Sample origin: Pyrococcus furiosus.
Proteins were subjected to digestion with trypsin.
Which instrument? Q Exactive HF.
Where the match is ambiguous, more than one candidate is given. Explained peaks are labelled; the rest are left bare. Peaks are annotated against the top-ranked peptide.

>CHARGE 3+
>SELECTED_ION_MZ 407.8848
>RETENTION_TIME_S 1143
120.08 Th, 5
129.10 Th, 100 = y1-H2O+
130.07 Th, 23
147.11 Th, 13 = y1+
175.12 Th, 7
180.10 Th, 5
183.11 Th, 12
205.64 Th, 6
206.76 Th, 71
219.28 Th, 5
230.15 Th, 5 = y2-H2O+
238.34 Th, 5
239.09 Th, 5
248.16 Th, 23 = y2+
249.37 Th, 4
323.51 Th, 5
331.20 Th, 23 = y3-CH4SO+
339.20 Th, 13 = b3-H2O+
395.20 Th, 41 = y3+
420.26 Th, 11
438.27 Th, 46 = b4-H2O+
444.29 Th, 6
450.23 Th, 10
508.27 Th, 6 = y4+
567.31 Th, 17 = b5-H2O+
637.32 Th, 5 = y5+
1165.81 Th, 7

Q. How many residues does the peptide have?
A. 10 residues.

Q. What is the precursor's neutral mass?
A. It comes to 1220.633 Da, via (m/z − 1.00728) × 3.

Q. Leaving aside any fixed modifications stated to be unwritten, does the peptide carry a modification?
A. Yes (oxidation on M8).

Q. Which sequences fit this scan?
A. EVKVEEIM(ox)TK (prob. 99%)

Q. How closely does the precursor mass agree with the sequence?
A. Computed m/z 407.8847, giving +0.3 ppm error.

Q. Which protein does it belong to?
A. Inosine-5'-monophosphate dehydrogenase related protein II (PF1953, Q8TZN4), residues 69 to 78.

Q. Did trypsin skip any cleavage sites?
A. 1 (after K3).

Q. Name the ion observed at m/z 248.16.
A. Ion y2+ is the peak at m/z 248.16: the last 2 residues (TK), charge 1+.